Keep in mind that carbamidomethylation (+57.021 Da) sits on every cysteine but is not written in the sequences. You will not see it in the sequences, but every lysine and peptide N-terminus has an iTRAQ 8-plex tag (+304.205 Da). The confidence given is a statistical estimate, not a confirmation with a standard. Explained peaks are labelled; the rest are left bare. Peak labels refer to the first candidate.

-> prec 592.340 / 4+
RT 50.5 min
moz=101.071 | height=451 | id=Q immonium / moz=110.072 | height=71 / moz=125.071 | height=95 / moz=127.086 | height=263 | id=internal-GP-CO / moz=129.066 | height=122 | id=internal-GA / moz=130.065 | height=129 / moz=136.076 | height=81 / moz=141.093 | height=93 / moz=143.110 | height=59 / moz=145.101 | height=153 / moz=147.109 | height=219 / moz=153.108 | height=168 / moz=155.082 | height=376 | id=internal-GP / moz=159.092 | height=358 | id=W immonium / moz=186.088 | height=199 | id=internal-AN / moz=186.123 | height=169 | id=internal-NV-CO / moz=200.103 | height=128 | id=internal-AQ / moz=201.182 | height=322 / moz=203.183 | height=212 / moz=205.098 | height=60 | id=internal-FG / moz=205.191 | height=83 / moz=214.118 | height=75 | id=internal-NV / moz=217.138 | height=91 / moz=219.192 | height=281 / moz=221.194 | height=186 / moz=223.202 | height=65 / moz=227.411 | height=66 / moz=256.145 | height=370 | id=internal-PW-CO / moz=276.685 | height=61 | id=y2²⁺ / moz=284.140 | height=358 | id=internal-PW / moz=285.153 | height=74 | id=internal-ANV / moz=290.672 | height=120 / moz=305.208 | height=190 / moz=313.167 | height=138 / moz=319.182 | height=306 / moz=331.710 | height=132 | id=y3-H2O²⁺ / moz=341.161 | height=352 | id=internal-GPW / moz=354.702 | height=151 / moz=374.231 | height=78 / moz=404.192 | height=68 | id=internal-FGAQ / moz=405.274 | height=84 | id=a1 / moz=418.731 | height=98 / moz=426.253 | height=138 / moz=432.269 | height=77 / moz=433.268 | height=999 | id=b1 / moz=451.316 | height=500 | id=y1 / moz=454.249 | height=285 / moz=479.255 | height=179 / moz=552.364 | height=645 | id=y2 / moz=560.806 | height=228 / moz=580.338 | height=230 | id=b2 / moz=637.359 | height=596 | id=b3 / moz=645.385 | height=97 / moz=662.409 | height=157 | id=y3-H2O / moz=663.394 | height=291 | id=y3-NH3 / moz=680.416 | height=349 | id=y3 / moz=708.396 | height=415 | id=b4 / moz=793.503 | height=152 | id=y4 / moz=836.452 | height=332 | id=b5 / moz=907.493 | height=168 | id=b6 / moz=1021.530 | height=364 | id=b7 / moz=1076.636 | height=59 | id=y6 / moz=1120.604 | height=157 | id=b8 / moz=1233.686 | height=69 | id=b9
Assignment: QFGAQANVIGPWIQTK
P(correct): 0.99
Lower-ranked matches: none found
Mods: only the fixed ones | Monoisotopic mass: 2365.3368 Da | Cleavages seen: 14 of 15 | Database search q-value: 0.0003 | Precursor neutral mass: 2365.331 Da

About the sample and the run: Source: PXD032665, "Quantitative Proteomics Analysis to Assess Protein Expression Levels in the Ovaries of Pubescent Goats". Sample: Capra hircus. Conditions of this sample: strain: Anhui white goat; material: ovary; itraq mix: prepubertal and pubertal ovaries. Cleaved with trypsin. Instrument | Q Exactive HF.